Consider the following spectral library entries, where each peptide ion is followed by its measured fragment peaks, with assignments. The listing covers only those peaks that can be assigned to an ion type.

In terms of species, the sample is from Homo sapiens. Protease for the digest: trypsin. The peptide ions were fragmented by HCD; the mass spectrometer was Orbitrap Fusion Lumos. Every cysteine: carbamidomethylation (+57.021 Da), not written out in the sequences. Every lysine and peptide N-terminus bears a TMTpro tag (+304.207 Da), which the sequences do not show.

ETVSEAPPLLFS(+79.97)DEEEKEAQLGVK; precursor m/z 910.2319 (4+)
m/z:120.081 | h:126 | label:immonium F
m/z:169.097 | h:49 | label:internal AP
m/z:183.149 | h:77 | label:internal PL-CO
m/z:195.113 | h:70 | label:internal PP
m/z:199.071 | h:82 | label:internal SE-H2O
m/z:211.144 | h:65 | label:internal PL
m/z:217.082 | h:73 | label:internal SE
m/z:241.082 | h:56 | label:internal EE-H2O
m/z:259.092 | h:56 | label:internal EE
m/z:305.214 | h:280 | label:tag ion
m/z:308.197 | h:192 | label:internal PPL
m/z:421.281 | h:113 | label:internal PPLL
m/z:434.257 | h:141 | label:b1
m/z:451.320 | h:690 | label:y1
m/z:535.305 | h:173 | label:b2
m/z:550.388 | h:135 | label:y2
m/z:562.352 | h:80 | label:internal EK
m/z:606.378 | h:49 | label:a3
m/z:607.410 | h:504 | label:y3
m/z:616.362 | h:41 | label:b3-H2O
m/z:634.373 | h:281 | label:b3
m/z:703.394 | h:135 | label:b4-H2O
m/z:720.494 | h:147 | label:y4
m/z:721.405 | h:161 | label:b4
m/z:820.436 | h:43 | label:internal EEEK
m/z:822.452 | h:81 | label:a5
m/z:832.437 | h:101 | label:b5-H2O
m/z:848.554 | h:43 | label:y5
m/z:850.447 | h:481 | label:b5
m/z:893.489 | h:64 | label:a6
m/z:903.475 | h:93 | label:b6-H2O
m/z:919.589 | h:41 | label:y6
m/z:921.484 | h:999 | label:b6
Estimated probability: 0.99

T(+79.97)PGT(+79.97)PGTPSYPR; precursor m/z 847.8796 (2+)
m/z:175.119 | h:124 | label:y1
m/z:255.145 | h:136 | label:y2-NH3
m/z:272.172 | h:128 | label:y2
m/z:305.214 | h:284 | label:tag ion
m/z:418.208 | h:42 | label:y3-NH3
m/z:435.235 | h:63 | label:y3
m/z:619.320 | h:293 | label:y5
m/z:720.367 | h:45 | label:y6
m/z:723.339 | h:82 | label:b4-H3PO4
m/z:777.388 | h:51 | label:y7
m/z:856.431 | h:159 | label:y8-H2O
m/z:874.441 | h:999 | label:y8
m/z:957.479 | h:94 | label:y9-H3PO4
m/z:1014.501 | h:66 | label:y10-H3PO4
m/z:1111.553 | h:523 | label:y11-H3PO4
Estimated probability: 0.98

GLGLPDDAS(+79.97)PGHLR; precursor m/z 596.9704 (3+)
m/z:110.071 | h:35 | label:immonium H
m/z:175.119 | h:108 | label:y1
m/z:185.092 | h:73 | label:internal PD-CO
m/z:213.087 | h:107 | label:internal PD
m/z:213.135 | h:20 | label:y3 2+
m/z:251.151 | h:16 | label:internal HL
m/z:288.203 | h:66 | label:y2
m/z:290.172 | h:46 | label:y5 2+
m/z:292.141 | h:24 | label:internal PGH
m/z:305.215 | h:37 | label:tag ion
m/z:324.683 | h:53 | label:y6-H3PO4 2+
m/z:328.114 | h:143 | label:internal PDD
m/z:360.201 | h:34 | label:y7-H3PO4 2+
m/z:362.236 | h:172 | label:b1
m/z:405.225 | h:18 | label:internal PGHL
m/z:408.236 | h:19 | label:y3-NH3
m/z:417.715 | h:16 | label:y8-H3PO4 2+
m/z:418.217 | h:17 | label:y8-H3PO4 2+ isotope
m/z:425.262 | h:52 | label:y3
m/z:447.326 | h:69 | label:a2
m/z:475.320 | h:205 | label:b2
m/z:482.284 | h:95 | label:y4
m/z:504.347 | h:28 | label:a3
m/z:523.755 | h:48 | label:y10-H3PO4 2+
m/z:532.342 | h:999 | label:b3
m/z:562.310 | h:30 | label:y5-NH3
m/z:579.337 | h:285 | label:y5
m/z:617.431 | h:241 | label:a4
m/z:645.426 | h:296 | label:b4
m/z:648.358 | h:65 | label:y6-H3PO4
m/z:719.395 | h:222 | label:y7-H3PO4
m/z:834.422 | h:154 | label:y8-H3PO4
m/z:835.425 | h:162 | label:y8-H3PO4 isotope
m/z:949.449 | h:175 | label:y9-H3PO4
m/z:1046.502 | h:111 | label:y10-H3PO4
Estimated probability: 0.99

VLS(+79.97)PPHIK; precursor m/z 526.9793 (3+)
m/z:110.071 | h:166 | label:immonium H
m/z:207.124 | h:120 | label:internal PH-CO
m/z:223.155 | h:62 | label:internal HI-CO
m/z:235.119 | h:140 | label:internal PH
m/z:251.150 | h:39 | label:internal HI
m/z:305.214 | h:300 | label:tag ion
m/z:351.235 | h:179 | label:y3 2+
m/z:376.288 | h:156 | label:a1
m/z:399.761 | h:97 | label:y4 2+
m/z:404.283 | h:673 | label:b1
m/z:448.288 | h:194 | label:y5 2+
m/z:451.320 | h:999 | label:y1
m/z:459.280 | h:207 | label:b6-H3PO4 2+
m/z:482.799 | h:47 | label:y6-H3PO4 2+
m/z:494.321 | h:125 | label:parent-H3PO4 3+
m/z:517.367 | h:126 | label:b2
m/z:539.341 | h:73 | label:y7-H3PO4 2+
m/z:564.404 | h:768 | label:y2
m/z:586.388 | h:513 | label:b3-H3PO4
m/z:683.441 | h:86 | label:b4-H3PO4
m/z:701.462 | h:338 | label:y3
m/z:798.515 | h:351 | label:y4
m/z:895.564 | h:63 | label:y5
m/z:917.551 | h:59 | label:b6-H3PO4
Estimated probability: 0.99